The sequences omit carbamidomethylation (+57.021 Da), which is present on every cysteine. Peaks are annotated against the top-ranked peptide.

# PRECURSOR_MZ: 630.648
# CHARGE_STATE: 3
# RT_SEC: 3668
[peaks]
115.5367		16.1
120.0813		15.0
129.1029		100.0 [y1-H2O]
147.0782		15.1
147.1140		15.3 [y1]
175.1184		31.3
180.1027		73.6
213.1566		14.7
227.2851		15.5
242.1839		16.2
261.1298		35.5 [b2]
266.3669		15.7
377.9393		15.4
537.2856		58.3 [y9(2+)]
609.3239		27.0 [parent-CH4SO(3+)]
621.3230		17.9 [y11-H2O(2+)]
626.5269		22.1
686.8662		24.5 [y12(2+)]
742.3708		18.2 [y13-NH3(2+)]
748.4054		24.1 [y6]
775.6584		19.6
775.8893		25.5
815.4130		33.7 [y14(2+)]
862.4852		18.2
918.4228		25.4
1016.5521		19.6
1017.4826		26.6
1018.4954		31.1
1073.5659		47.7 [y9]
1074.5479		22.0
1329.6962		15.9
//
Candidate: LM[Oxidation]EQLGEPDLSDKDRK
P(correct): 0.90
Monoisotopic mass: 1888.9200 Da
Intensity explained: 47%
Bond coverage: 5 of 15
Protein: Acetyl-CoA carboxylase 2 (ACACB, O00763)
Measured neutral mass: 1888.922 Da

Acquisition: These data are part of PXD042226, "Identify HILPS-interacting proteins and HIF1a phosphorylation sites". The sample was taken from Homo sapiens. Conditions of this sample: material: RNA pull-down eluate; treatment: bait: biotinylated sense HILPS RNA. The peptides come from proteins digested with trypsin. These are HCD spectra acquired on Q Exactive.